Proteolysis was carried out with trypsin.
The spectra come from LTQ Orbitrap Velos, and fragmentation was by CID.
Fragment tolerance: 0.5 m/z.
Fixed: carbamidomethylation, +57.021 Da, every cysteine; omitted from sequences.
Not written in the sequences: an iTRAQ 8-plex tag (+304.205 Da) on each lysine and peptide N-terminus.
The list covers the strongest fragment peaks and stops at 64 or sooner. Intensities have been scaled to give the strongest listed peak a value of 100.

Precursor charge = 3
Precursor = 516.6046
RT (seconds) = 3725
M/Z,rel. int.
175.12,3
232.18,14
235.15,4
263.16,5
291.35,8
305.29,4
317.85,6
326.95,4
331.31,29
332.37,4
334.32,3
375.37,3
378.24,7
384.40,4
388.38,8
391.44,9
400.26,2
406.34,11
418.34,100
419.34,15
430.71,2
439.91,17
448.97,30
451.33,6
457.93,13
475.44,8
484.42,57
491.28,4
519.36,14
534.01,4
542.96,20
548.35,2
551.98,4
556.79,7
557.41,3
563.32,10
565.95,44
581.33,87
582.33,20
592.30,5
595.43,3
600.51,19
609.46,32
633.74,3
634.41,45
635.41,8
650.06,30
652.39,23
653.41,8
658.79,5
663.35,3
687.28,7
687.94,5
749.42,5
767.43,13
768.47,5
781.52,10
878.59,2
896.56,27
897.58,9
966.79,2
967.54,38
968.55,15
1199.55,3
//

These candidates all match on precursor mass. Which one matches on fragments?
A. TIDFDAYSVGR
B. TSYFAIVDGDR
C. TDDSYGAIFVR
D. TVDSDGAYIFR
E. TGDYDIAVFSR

(A)
Matched ions (b and y): 17 for A, 2 for B, 4 for C, 2 for D and 3 for E.

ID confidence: high, 99%
Annotation:
175.12  y1
232.18  y2
331.31  y3
418.34  y4
581.33  y5
291.35  y5(2+)
652.39  y6
326.95  y6(2+)
767.43  y7
384.40  y7(2+)
457.93  y8(2+)
406.34  b1
519.36  b2
634.41  b3
781.52  b4
391.44  b4(2+)
896.56  b5
967.54  b6
484.42  b6(2+)
565.95  b7(2+)
609.46  b8(2+)
400.26  y4-H2O
749.42  y7-H2O
375.37  y7-H2O(2+)
878.59  b5-H2O
439.91  b5-H2O(2+)
475.44  b6-H2O(2+)
556.79  b7-H2O(2+)
600.51  b8-H2O(2+)
650.06  b9-H2O(2+)
378.24  a1
448.97  b5(2+) or y8-H2O(2+)
419.34  y4 M+1
582.33  y5 M+1
653.41  y6 M+1
768.47  y7 M+1
897.58  b5 M+1
968.55  b6 M+1